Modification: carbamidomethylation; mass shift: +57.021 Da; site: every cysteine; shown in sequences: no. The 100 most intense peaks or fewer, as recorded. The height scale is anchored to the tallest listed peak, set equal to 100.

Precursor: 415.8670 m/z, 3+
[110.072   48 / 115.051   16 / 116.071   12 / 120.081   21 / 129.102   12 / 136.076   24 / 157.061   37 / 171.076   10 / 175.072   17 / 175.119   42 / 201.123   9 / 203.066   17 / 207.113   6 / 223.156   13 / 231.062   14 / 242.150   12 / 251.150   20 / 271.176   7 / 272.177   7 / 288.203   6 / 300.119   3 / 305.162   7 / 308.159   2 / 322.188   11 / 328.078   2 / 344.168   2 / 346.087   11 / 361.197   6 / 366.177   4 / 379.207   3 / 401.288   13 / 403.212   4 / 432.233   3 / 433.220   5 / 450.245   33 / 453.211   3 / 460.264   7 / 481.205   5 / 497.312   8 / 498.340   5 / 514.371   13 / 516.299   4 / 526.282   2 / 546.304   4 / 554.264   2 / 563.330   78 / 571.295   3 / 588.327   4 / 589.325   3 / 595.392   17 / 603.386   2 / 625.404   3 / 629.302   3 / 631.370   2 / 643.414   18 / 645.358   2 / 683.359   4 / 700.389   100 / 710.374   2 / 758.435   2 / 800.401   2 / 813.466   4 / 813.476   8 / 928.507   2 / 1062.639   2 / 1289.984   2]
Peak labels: [(175.119, "y1"), (322.188, "y2"), (450.245, "y3"), (563.330, "y4"), (700.389, "y5"), (813.476, "y6"), (928.507, "y7"), (203.066, "b2"), (305.162, "y2-NH3"), (432.233, "y3-H2O"), (433.220, "y3-NH3"), (546.304, "y4-NH3"), (683.359, "y5-NH3"), (175.072, "a2"), (223.156, "IH-CO internal"), (231.062, "DD internal"), (242.150, "LQ internal"), (251.150, "IH internal"), (346.087, "DDD internal"), (366.177, "DIH internal"), (379.207, "HLQ internal"), (481.205, "DDIH internal"), (110.072, "H immonium"), (120.081, "F immonium")]
Interpretation: SDDDIHLQFR (near certain)
Monoisotopic mass: 1244.5786 Da; Bonds covered: 8 of 9; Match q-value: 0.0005; Observed mass: 1244.579 Da; Stretches of unproven order: S1-D2

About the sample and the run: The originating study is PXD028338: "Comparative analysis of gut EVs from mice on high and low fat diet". Sample from Mus musculus. The study asks whether the gut senses metabolic changes and passes them to other tissues through extracellular vesicles. Small intestine-derived extracellular vesicles from mice fed a low-fat diet (healthy) or a high-fat diet (diet-induced prediabetes) were compared by label-free proteomics, with three mice per diet. Experimental condition: material: small intestine-derived extracellular vesicles; treatment: high-fat diet; extract: ultracentrifugation and sucrose cushion EV pellet. Peptides were generated by digestion with trypsin. Source instrument: Q Exactive HF.